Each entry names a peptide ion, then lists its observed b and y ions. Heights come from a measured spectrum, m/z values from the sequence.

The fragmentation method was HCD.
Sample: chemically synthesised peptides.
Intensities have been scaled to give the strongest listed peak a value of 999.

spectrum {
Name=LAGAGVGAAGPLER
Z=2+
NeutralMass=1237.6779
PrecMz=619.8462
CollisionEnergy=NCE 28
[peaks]
(175.119 96) <y1>;
(185.128 142) <b2>;
(242.150 207) <b3>;
(313.187 103) <b4>;
(370.208 79) <b5>;
(469.277 200) <b6>;
(514.298 78) <y4>;
(526.298 34) <b7>;
(527.786 209) <y12(2+)>;
(563.304 156) <y13(2+)>;
(571.320 268) <y5>;
(597.336 67) <b8>;
(642.357 257) <y6>;
(668.373 62) <b9>;
(713.394 143) <y7>;
(770.416 999) <y8>;
(869.484 120) <y9>;
(926.505 349) <y10>;
(997.543 36) <y11>;
(1054.564 225) <y12>
}

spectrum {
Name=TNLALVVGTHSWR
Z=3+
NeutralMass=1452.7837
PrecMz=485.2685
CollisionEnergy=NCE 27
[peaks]
(175.119 42) <y1>;
(216.098 999) <b2>;
(293.148 63) <y4(2+)>;
(329.182 225) <b3>;
(343.672 33) <y5(2+)>;
(361.198 39) <y2>;
(372.183 185) <y6(2+)>;
(400.219 59) <b4>;
(421.717 719) <y7(2+)>;
(448.230 148) <y3>;
(471.251 717) <y8(2+)>;
(527.793 985) <y9(2+)>;
(563.312 878) <y10(2+)>;
(585.289 155) <y4>;
(619.854 619) <y11(2+)>;
(676.875 101) <y12(2+)>;
(686.337 123) <y5>;
(743.358 841) <y6>;
(842.427 739) <y7>;
(941.495 268) <y8>;
(1054.579 48) <y9>;
(1125.616 13) <y10>
}

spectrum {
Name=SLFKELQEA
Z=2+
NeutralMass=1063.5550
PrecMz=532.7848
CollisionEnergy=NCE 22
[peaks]
(201.123 766) <b2>;
(219.098 310) <y2>;
(347.156 100) <y3>;
(348.192 87) <b3>;
(423.740 157) <b7(2+)>;
(432.727 66) <y7(2+)>;
(488.261 472) <b8(2+)>;
(489.269 52) <y8(2+)>;
(717.378 238) <y6>;
(718.413 266) <b6>;
(846.472 807) <b7>;
(864.446 999) <y7>;
(975.515 74) <b8>
}

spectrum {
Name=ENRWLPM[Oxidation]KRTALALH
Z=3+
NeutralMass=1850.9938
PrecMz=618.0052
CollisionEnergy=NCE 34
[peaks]
(156.077 999) <y1>;
(244.093 5) <b2>;
(269.161 79) <y2>;
(340.198 14) <y3>;
(400.194 39) <b3>;
(577.329 12) <y10(2+)>;
(586.273 14) <b4>;
(625.367 6) <y6>;
(699.357 61) <b5>;
(700.367 24) <b11(2+)>;
(726.911 7) <y12(2+)>;
(756.909 39) <b12(2+)>;
(792.427 148) <b13(2+)>;
(848.969 173) <b14(2+)>
}

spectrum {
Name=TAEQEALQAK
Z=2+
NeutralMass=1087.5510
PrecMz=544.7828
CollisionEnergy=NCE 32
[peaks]
(147.113 804) <y1>;
(173.092 999) <b2>;
(218.150 337) <y2>;
(346.208 219) <y3>;
(459.293 421) <y4>;
(530.330 610) <y5>;
(659.372 568) <y6>;
(787.431 654) <y7>;
(871.416 252) <b8>;
(916.473 548) <y8>
}